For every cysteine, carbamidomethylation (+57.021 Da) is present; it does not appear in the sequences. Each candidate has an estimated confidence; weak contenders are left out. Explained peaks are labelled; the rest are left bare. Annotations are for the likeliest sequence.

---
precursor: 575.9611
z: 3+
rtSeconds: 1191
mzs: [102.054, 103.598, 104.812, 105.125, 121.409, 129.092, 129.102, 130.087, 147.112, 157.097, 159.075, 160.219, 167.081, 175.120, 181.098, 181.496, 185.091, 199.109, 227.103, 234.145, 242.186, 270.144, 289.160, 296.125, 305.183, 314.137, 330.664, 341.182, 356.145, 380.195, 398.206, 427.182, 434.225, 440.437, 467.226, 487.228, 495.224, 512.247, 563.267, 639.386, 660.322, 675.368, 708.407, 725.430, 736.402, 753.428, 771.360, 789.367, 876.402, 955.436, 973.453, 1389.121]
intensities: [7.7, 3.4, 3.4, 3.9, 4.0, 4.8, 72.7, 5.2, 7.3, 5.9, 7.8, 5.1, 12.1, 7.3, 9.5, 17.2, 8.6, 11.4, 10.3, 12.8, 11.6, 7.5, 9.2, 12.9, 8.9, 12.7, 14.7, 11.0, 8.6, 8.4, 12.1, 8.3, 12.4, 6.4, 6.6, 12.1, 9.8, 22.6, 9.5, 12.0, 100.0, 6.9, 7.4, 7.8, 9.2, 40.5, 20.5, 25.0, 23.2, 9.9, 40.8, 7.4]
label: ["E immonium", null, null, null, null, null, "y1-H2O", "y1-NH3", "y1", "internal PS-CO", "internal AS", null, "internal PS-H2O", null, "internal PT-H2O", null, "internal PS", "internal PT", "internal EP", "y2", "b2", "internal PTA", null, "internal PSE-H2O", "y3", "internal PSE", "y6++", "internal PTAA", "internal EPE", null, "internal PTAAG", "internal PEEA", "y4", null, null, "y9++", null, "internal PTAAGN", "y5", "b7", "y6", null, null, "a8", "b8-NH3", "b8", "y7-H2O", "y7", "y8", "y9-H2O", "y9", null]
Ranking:
  KIPTAAGNPSEPEEASK	99%
Modified residues: none
Elemental formula: C73H120N20O28
Intensity explained: 85%
Protein match: PWWP domain-containing protein (TGME49_225890, S8EXH4)
Residues: 512-528
Species: Toxoplasma gondii
Neutral mass: 1724.861 Da

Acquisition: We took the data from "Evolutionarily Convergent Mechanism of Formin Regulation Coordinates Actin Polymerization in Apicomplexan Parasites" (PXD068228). Derived from Toxoplasma gondii ME49. The sample: strain: ME49; extract: in-gel tryptic digest. The sample was digested using trypsin. Source instrument: Orbitrap Eclipse.